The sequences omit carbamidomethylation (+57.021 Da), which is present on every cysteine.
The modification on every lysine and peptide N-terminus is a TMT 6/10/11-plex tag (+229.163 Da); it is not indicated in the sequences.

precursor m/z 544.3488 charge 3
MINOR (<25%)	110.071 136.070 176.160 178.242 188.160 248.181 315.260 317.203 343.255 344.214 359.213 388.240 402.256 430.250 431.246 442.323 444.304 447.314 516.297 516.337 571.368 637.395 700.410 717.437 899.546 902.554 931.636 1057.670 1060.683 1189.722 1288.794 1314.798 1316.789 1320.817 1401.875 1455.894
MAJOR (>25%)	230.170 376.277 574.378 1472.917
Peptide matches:
#1 LVEEKPTK, 0.99
Formula: C66[13C]12H134N13[15N]3O20
Mass error: -1.7 ppm
Cleavages seen: 6 of 7
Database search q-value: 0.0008
Order not shown by the fragments: P6-T7
Annotation: 230.17: tag ion; 315.26: a1; 343.26: b1; 376.28: y1; 442.32: b2; 571.37: b3; 574.38: y3; 700.41: b4; 931.64: y4; 1057.67: b5; 1060.68: y5; 1189.72: y6; 1288.79: y7

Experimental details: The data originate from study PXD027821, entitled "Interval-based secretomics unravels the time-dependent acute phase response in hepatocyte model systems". Derived from Homo sapiens. Experimental condition: material: secretome (cell culture supernatant). Enzymatic digestion was performed using trypsin. Source instrument: Q Exactive.